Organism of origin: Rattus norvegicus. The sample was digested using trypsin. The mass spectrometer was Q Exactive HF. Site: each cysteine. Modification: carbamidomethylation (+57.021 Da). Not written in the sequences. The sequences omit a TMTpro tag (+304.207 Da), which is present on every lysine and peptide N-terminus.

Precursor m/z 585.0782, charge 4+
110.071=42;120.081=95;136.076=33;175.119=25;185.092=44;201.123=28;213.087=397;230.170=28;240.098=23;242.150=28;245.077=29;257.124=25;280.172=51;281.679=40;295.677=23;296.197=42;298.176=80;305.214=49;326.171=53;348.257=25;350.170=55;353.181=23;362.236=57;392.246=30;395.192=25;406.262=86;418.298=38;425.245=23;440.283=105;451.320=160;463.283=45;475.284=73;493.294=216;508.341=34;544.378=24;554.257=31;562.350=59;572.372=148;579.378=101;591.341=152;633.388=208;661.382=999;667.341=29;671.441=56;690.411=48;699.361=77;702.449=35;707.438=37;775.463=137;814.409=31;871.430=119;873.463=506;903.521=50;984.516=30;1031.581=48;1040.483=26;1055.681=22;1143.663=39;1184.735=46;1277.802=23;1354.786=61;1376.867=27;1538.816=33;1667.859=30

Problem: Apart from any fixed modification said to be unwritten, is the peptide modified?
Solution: No.

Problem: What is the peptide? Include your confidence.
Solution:
#1 SAQALQQLEDELQQK	99%

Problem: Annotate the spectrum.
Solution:
451.32 → y1
579.38 → y2
707.44 → y3
475.28 → y5^2
392.25 → b1
463.28 → b2
591.34 → b3
775.46 → b5
903.52 → b6
1031.58 → b7
562.35 → y2-NH3
281.68 → y2-NH3^2
690.41 → y3-NH3
305.21 → tag ion